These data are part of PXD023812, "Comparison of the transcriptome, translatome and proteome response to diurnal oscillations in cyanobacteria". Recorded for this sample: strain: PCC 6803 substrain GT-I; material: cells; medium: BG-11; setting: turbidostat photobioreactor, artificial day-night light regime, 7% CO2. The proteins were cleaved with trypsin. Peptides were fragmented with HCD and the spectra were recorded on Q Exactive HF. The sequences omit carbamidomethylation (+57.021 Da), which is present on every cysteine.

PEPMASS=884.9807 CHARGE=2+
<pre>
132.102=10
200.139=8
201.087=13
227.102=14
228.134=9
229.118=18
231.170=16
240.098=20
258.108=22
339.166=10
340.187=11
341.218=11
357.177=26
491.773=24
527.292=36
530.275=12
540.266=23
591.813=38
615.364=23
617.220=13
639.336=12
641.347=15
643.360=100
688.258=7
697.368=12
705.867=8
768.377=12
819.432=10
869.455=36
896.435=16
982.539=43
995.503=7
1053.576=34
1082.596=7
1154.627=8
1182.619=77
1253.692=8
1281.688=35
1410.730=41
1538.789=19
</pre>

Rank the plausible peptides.
LREMIPEIAEVEQVL (almost certain)

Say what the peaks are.
  643.360 b5
  1182.619 b10
  982.539 b8
  1410.730 b12
  591.813 b10²⁺
  527.292 b9²⁺
  869.455 b7
  1281.688 b11
  1053.576 b9
  357.177 int VEQ
  491.773 b8²⁺
  540.266 int PEIAE
  615.364 a5
  258.108 int EQ
  240.098 int EQ-H2O
  1538.789 b13
  229.118 int EV
  231.170 y2
  641.347 b11²⁺
  227.102 int PE
  201.087 int AE
  639.336 int PEIAEV
  530.275 b4
  341.218 y3-H2O
  340.187 int IPE
  819.432 b14²⁺
  339.166 int VEQ-H2O
  132.102 y1
  228.134 int QV
  200.139 int QV-CO
  1154.627 a10
  705.867 b12²⁺
  1253.692 a11

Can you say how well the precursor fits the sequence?
From the calculated m/z, 884.9793, an error of +1.6 ppm follows.

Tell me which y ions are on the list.
y1 and y2.